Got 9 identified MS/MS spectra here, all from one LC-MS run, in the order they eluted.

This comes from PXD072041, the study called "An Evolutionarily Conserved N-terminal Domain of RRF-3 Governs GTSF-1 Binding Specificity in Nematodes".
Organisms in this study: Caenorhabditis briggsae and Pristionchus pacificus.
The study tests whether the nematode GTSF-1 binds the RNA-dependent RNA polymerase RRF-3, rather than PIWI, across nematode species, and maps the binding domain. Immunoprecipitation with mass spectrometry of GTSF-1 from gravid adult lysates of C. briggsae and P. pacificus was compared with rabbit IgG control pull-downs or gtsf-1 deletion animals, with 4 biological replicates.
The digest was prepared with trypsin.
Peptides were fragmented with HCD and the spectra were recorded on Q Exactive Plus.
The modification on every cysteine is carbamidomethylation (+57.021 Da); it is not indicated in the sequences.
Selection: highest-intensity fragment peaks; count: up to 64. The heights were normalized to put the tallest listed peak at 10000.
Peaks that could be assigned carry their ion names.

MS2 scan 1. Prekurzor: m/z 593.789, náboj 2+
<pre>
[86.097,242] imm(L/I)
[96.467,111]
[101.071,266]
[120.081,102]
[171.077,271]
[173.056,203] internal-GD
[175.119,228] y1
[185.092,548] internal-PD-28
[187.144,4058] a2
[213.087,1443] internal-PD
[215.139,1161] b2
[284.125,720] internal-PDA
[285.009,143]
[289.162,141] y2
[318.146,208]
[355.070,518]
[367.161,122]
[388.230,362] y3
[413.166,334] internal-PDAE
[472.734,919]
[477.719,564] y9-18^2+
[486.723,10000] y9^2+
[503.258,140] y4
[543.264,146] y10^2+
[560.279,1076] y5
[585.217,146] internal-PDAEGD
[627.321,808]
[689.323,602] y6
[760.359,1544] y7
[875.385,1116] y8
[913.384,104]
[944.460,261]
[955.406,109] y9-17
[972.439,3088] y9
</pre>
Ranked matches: {"TLPDAEGDVNR": "99%"}
Intensity explained: 88%
Backbone bonds with an ion: 10 of 10
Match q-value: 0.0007

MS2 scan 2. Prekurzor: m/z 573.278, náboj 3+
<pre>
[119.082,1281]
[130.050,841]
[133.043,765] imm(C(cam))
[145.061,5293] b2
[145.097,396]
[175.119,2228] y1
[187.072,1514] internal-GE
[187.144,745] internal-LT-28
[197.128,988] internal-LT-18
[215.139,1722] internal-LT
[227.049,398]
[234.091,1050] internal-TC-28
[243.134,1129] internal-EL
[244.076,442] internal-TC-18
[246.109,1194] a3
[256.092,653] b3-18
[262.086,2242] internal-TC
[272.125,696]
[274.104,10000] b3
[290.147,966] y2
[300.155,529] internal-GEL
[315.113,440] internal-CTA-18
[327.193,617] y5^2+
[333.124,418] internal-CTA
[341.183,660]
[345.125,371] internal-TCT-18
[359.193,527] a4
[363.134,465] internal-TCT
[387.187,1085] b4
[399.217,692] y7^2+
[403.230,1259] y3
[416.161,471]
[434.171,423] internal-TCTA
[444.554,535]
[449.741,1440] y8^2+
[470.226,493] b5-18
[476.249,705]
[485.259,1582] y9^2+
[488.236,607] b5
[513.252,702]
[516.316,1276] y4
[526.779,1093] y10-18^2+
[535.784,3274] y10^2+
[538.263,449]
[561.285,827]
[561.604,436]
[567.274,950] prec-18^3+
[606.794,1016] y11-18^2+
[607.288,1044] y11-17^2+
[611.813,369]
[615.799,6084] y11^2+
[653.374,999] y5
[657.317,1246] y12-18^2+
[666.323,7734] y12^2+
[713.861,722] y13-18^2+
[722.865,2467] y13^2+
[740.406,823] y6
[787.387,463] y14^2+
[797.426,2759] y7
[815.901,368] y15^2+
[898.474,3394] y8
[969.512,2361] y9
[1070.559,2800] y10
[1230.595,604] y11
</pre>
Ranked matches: {"SGELTCTATGSHLIDR": "99%"}
Intensity explained: 90%
Backbone bonds with an ion: 15 of 15
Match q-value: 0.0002

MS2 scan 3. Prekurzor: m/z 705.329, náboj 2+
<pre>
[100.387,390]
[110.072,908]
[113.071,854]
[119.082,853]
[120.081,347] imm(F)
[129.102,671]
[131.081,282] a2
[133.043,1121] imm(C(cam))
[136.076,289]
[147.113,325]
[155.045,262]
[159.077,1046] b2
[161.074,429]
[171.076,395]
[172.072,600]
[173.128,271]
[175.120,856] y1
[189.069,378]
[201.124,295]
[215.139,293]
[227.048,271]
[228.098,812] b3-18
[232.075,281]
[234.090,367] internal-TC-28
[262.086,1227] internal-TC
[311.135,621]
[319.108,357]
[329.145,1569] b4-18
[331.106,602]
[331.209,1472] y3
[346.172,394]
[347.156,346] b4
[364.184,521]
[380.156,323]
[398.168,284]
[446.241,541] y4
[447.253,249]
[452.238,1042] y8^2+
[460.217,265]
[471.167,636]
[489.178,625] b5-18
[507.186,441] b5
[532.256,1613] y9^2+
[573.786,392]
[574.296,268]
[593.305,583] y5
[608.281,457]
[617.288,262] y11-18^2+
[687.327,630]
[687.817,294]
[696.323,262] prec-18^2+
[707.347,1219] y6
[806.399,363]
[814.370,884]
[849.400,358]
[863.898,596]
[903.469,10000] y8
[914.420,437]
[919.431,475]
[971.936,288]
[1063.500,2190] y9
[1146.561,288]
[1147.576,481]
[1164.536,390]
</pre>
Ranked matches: {"ASSTCPVNFDGVR": "99%"}
Intensity explained: 60%
Backbone bonds with an ion: 8 of 12
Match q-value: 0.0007

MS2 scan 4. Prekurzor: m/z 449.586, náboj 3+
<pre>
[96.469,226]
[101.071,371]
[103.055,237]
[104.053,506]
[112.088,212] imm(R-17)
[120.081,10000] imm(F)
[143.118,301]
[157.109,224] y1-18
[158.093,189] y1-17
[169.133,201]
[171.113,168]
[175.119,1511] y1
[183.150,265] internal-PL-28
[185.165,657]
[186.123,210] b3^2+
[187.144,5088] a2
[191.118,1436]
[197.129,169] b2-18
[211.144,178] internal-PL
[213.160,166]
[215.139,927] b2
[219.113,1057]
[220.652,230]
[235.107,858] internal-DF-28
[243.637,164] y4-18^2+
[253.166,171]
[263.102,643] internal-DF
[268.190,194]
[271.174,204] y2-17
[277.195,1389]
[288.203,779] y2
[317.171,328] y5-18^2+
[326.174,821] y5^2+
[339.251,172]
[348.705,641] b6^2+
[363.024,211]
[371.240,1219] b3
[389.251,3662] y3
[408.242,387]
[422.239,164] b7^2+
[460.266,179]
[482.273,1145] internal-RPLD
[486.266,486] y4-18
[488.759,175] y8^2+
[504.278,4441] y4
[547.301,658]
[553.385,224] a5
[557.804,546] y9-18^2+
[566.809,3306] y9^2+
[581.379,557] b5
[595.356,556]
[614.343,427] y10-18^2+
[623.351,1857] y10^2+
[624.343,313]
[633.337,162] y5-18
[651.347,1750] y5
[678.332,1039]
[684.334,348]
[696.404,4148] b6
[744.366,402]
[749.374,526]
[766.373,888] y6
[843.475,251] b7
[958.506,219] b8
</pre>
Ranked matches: {"TLRPLDFDTIR": "99%"}
Intensity explained: 80%
Backbone bonds with an ion: 9 of 10
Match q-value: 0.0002

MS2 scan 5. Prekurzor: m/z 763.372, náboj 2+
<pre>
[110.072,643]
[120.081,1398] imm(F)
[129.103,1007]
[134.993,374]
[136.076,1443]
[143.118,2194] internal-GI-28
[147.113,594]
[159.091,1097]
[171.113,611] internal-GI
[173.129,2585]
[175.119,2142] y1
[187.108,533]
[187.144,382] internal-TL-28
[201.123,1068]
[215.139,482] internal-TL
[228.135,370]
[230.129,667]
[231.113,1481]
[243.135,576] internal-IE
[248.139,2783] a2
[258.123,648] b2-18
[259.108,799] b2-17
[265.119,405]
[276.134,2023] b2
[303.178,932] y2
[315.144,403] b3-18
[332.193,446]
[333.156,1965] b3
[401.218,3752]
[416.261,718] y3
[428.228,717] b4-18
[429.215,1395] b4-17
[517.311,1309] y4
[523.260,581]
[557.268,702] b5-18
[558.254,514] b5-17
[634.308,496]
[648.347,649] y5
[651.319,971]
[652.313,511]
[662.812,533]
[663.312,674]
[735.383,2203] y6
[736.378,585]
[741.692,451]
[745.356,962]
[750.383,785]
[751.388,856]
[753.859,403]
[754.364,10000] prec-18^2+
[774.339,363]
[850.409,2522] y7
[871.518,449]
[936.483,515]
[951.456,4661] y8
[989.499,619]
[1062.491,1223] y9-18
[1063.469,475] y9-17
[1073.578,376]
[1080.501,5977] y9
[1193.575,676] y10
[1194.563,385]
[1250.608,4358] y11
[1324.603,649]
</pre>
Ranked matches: {"QFGIETDSMTLQR": "99%"}
Intensity explained: 67%
Backbone bonds with an ion: 11 of 12
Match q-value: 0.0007

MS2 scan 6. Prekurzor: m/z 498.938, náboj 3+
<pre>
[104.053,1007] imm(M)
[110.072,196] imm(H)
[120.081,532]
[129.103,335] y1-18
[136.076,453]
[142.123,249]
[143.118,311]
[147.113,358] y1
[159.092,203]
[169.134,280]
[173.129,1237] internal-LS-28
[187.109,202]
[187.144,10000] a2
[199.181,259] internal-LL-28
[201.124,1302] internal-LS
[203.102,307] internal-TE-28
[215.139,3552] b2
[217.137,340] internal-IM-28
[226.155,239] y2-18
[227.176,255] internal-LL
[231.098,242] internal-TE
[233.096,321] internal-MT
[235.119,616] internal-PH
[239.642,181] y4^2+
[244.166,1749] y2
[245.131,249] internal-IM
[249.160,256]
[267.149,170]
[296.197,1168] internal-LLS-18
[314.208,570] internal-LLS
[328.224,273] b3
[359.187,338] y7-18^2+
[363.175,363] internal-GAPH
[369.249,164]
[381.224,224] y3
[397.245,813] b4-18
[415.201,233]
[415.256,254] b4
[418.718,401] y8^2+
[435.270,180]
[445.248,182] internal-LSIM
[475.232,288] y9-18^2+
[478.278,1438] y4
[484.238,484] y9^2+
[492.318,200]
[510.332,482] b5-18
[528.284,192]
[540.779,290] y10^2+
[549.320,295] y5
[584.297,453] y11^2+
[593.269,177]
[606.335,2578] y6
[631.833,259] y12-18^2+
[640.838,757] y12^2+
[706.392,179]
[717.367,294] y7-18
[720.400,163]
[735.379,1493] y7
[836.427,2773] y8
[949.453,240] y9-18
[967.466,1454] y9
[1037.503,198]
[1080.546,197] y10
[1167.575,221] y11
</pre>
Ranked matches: {"TLLSIMTEGAPHPK": "99%"}
Intensity explained: 90%
Backbone bonds with an ion: 12 of 13
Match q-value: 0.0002

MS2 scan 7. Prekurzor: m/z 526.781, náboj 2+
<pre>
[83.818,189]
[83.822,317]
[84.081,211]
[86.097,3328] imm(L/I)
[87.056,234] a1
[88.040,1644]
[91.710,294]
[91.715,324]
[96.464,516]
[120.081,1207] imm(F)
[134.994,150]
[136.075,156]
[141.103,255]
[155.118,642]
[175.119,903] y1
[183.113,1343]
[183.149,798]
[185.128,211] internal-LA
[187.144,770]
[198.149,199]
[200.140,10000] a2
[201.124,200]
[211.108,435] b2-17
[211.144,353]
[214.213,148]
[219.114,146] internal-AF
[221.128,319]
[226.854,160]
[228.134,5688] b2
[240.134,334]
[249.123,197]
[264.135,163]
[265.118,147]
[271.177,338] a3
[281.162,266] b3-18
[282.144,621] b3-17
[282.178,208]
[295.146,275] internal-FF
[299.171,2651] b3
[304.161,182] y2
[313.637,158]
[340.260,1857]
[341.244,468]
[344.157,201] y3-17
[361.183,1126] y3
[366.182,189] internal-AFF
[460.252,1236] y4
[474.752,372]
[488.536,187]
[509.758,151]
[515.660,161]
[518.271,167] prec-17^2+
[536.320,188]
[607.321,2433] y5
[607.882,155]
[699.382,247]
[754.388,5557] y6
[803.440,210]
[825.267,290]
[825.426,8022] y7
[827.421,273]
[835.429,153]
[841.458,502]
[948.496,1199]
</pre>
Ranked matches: {"NLAFFVGER": "99%"}
Intensity explained: 73%
Backbone bonds with an ion: 7 of 8
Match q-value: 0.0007

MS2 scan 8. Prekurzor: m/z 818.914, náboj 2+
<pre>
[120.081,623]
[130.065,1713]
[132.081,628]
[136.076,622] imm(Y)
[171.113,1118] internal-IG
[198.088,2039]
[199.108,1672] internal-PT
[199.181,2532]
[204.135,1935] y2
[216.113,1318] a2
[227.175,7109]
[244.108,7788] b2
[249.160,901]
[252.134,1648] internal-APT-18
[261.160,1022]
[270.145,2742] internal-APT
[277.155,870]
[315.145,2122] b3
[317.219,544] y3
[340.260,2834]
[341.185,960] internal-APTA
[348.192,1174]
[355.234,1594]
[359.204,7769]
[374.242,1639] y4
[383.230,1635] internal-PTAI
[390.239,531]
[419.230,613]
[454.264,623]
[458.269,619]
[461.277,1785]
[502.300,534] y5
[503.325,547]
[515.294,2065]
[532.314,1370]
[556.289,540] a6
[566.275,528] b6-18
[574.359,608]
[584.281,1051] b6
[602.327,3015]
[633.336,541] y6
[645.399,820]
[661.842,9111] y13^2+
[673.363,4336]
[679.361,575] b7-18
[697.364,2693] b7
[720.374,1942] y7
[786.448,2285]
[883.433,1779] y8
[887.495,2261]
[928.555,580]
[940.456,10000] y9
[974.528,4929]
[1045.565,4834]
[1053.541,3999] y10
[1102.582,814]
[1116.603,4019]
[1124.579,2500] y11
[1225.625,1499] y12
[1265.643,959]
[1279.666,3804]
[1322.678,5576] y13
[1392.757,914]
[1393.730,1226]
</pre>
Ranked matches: {"GWAPTAIGYSMQGLGK": "99%"}
Intensity explained: 48%
Backbone bonds with an ion: 13 of 15
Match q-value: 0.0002

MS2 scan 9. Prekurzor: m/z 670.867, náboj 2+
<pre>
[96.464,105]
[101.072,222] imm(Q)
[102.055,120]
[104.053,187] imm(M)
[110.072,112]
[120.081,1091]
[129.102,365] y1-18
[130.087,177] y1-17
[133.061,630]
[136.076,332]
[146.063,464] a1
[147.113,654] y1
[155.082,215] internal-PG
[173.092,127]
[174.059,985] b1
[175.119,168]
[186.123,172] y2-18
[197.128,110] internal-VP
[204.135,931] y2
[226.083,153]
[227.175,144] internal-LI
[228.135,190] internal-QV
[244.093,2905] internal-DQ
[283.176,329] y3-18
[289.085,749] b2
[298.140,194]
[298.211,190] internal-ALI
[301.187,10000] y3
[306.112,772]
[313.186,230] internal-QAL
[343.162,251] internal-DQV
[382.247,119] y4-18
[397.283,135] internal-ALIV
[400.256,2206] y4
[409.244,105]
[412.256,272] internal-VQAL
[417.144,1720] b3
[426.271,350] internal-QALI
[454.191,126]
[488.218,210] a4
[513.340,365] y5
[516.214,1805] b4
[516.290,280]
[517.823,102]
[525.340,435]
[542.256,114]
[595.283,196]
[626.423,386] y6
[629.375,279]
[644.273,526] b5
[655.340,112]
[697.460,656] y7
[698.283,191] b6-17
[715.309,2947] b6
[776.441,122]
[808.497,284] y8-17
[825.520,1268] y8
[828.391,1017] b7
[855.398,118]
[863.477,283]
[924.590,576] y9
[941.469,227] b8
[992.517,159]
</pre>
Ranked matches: {"(ac)-MDQVQALIVPGK": "99%"}
Intensity explained: 85%
Backbone bonds with an ion: 11 of 11
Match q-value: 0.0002